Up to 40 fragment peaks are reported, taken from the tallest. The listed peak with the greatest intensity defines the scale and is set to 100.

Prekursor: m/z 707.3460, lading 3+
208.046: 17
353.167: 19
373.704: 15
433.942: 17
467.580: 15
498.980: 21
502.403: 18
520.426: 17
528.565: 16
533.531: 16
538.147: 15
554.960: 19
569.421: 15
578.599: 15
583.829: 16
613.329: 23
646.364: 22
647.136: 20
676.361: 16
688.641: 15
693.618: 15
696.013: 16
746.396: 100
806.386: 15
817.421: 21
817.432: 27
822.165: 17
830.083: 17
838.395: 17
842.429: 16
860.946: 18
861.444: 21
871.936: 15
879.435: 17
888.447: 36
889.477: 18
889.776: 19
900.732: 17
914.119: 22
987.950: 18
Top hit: SAWGSWSKEQLNPQARQF
Estimated confidence: 0.60
Assignments:
- y6, 746.396
- y6²⁺, 373.704
- y15²⁺, 888.447
- y15-H2O²⁺, 879.435

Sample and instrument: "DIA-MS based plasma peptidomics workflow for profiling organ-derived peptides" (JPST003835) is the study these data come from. In terms of species, the sample is from Mus musculus. Sample conditions: material: cerebellum; extract: endogenous peptide extract. Undigested sample; no protease applied. Acquisition instrument: timsTOF HT.